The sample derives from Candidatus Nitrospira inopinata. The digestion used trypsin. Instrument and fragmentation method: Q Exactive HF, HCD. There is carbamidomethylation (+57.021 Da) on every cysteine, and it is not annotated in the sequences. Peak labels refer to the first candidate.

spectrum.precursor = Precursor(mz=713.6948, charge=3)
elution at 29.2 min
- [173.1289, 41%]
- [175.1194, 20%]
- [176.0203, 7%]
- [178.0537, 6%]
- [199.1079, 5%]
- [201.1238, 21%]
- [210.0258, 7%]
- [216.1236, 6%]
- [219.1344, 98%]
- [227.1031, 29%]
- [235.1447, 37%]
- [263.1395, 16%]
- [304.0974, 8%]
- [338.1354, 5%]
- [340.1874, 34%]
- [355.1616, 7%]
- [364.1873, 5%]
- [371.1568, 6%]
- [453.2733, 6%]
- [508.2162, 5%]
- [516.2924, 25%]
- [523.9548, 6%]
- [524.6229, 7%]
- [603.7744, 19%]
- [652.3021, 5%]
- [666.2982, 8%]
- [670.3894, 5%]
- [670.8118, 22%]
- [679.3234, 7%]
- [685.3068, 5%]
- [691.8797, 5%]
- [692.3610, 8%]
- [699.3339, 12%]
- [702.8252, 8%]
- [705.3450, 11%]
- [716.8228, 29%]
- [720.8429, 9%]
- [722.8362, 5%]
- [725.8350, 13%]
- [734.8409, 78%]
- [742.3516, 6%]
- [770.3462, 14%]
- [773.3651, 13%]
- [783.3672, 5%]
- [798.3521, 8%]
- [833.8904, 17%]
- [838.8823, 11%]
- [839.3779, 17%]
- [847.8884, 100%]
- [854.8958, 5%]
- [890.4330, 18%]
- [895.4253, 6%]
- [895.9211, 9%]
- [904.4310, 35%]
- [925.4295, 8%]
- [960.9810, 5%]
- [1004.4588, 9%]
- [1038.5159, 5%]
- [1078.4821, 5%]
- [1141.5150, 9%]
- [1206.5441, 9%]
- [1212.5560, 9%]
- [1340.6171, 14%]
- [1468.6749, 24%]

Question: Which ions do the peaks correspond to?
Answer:
ion	m/z
y2	219.1344
b2	263.1395
b3	364.1873
b7	770.3462
b9	1004.4588
b10	1141.5150
b11	1212.5560
b12	1340.6171
b12^2	670.8118
b13	1468.6749
b13^2	734.8409
b14^2	783.3672
b15^2	847.8884
b16^2	904.4310
b17^2	960.9810
y2-H2O	201.1238
b13-H2O^2	725.8350
b15-H2O^2	838.8823
b15-NH3^2	839.3779
b16-H2O^2	895.4253
b16-NH3^2	895.9211
a2	235.1447
a7	742.3516
int(PE-CO)	199.1079
int(PE)	227.1031
int(PEL)	340.1874
int(QPE)	355.1616
int(TGPD)	371.1568
int(PELI)	453.2733
int(PHHAQQ)	699.3339

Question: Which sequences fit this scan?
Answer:
- VYTGPDHPHHAQQPELISL, probability 99%

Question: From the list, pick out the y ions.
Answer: y2.

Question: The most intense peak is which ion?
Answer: mz=847.8884; ion=b15^2; description=the first 15 residues (VYTGPDHPHHAQQPE), charge 2+